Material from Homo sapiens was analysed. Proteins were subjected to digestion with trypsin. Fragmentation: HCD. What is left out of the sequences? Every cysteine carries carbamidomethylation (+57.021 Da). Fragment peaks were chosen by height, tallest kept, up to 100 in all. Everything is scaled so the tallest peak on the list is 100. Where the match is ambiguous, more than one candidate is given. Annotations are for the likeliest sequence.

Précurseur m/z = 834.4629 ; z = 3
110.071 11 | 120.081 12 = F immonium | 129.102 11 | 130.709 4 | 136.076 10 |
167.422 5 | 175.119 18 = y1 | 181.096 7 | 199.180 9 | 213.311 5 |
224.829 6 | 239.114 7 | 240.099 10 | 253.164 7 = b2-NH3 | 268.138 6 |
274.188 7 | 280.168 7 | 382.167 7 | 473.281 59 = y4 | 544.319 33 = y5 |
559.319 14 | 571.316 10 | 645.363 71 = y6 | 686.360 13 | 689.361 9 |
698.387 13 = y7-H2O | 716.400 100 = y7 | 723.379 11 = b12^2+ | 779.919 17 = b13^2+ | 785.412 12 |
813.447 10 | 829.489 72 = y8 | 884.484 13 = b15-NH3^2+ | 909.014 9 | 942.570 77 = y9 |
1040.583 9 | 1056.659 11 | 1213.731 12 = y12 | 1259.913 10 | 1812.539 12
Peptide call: LRKLDEQQEFSAIILATAGLQR as its M+1 isotope
Certainty: 0.90
Calculated mass: 2499.3809 Da
Protein match: Porphobilinogen deaminase (HMBS, P08397)
Taxon: Homo sapiens
Observed mass: 2500.367 Da (M+1 peak)